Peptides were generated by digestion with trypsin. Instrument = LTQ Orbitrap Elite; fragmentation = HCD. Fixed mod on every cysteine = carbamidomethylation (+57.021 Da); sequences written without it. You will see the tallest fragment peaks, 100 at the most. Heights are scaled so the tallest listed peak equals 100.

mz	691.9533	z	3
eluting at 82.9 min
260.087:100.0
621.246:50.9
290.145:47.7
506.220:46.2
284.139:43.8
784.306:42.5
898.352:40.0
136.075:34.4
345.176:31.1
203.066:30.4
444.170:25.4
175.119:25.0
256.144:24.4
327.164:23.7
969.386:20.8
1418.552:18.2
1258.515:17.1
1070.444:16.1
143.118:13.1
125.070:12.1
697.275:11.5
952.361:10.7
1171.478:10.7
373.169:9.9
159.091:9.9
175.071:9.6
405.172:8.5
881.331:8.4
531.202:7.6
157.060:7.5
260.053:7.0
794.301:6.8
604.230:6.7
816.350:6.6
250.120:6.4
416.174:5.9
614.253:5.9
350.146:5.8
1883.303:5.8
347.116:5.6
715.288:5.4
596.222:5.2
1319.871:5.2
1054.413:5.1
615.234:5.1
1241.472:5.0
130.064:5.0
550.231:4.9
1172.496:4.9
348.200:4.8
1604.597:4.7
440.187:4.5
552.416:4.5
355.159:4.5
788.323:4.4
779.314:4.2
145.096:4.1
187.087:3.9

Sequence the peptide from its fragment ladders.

Charge 3+ and m/z 691.9533 put the neutral mass of the precursor at 2072.838 Da.

y-ion series, C-terminus onward, starting at 19.018 (water plus a proton):
y1 175.119: +156.101 = R
y2 290.145: +115.026 = D
y3 405.172: +115.027 = D
y4 506.220: +101.048 = T
y5 621.246: +115.026 = D
y6 784.306: +163.060 = Y
y7 898.352: +114.046 = N
y8 969.386: +71.034 = A
y9 1070.444: +101.058 = T
y10 1171.478: +101.034 = T
y11 1258.515: +87.037 = S
y12 1418.552: +160.037 = C(+57.02)
Gap from the last y ion to MH+: 655.29 = a stretch that the mass alone does not identify

We read the b series from the N-terminus, starting from a proton (1.007):
b2 203.066: +202.059 = a gap consistent with A + M, or D + S
b3 260.087: +57.021 = G
b4 373.169: +113.082 = L/I

Joining the ladders at b 373.169 and y 1418.552: 283.13 = a gap consistent with P + W

So far the sequence reads [gap 202.059]GL[gap 283.13]CSTTANYDTDDR, with masses in place of the unread parts. L = Leu or Ile.

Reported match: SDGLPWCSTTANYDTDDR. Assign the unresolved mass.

SD weighs 202.059, for the gap of 202.059.
PW weighs 283.132, for the gap of 283.13.
Total: 2072.838 Da calculated, 2072.838 Da from the precursor.

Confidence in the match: secure, 99%
Annotation: 175.12 -> y1, 290.15 -> y2, 405.17 -> y3, 506.22 -> y4, 621.25 -> y5, 784.31 -> y6, 898.35 -> y7, 969.39 -> y8, 1070.44 -> y9, 1171.48 -> y10, 1258.52 -> y11, 1418.55 -> y12, 203.07 -> b2, 260.09 -> b3, 373.17 -> b4, 881.33 -> y7-NH3, 952.36 -> y8-NH3, 794.30 -> y13-NH3++, 355.16 -> b4-H2O, 175.07 -> a2, 345.18 -> a4, 256.14 -> PW-CO internal, 284.14 -> PW internal, 347.12 -> WC internal, 444.17 -> PWC internal, 531.20 -> PWCS internal, 136.08 -> Imm-Y, 159.09 -> Imm-W